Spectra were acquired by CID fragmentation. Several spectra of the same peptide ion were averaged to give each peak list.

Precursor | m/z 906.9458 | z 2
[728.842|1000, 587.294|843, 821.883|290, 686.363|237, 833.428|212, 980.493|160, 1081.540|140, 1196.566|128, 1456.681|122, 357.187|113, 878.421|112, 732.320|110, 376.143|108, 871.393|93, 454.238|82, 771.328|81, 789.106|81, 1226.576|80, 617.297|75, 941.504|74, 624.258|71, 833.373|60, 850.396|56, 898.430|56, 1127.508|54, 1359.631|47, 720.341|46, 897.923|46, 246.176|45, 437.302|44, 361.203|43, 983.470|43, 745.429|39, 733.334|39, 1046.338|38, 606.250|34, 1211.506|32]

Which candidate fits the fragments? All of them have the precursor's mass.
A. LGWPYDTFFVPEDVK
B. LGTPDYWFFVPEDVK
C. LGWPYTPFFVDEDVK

Option A.

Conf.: very strong
Peak annotations:
* 246.176 = y2+
* 361.203 = y3+
* 587.294 = y5+
* 686.363 = y6+
* 833.428 = y7+
* 980.493 = y8+
* 1081.540 = y9+
* 1196.566 = y10+
* 1359.631 = y11+
* 1456.681 = y12+
* 728.842 = y12++
* 821.883 = y13++
* 850.396 = y14++
* 357.187 = b3+
* 454.238 = b4+
* 617.297 = b5+
* 732.320 = b6+
* 833.373 = b7+
* 1127.508 = b9+
* 1226.576 = b10+
* 897.923 = precursor-H2O++
* 376.143 = internal-PYD
* 624.258 = internal-PYDTF
* 771.328 = internal-PYDTFF
* 733.334 = b6+ isotope
* 898.430 = precursor-H2O++ isotope